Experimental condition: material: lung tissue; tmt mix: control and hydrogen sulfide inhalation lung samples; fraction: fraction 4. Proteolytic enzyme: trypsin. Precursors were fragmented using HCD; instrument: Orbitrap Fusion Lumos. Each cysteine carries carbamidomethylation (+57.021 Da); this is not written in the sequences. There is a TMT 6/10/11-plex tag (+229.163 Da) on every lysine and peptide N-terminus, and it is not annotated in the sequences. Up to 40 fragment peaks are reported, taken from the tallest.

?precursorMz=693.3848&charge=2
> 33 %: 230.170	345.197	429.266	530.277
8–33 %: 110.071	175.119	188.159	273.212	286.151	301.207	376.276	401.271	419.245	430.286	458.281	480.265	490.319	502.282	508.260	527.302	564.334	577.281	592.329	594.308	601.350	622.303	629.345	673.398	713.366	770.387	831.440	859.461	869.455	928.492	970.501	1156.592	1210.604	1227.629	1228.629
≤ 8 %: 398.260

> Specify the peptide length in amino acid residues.
A total of 11 residues.

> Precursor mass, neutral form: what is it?
That works out to 1384.755 Da: (m/z − 1.00728) × 2.

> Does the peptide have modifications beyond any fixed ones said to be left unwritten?
No, none.

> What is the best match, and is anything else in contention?
PAEGEGVTLQR, 90% or DLPPEDNK, 5%
More than one sequence is compatible with the scan.

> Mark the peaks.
{"y1": 175.119, "whole tag": 230.170, "y2-NH3": 286.151, "b2": 398.260, "b3": 527.302, "y10++": 530.277, "y6": 673.398, "b5": 713.366, "b6": 770.387, "y8": 859.461, "b7": 869.455, "b8": 970.501}

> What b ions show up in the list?
b2, b3, b5, b6, b7 and b8.

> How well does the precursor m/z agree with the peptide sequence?
The error is +2.7 ppm relative to the theoretical m/z of 693.3829.

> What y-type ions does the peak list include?
y1, y6, y8 and y10.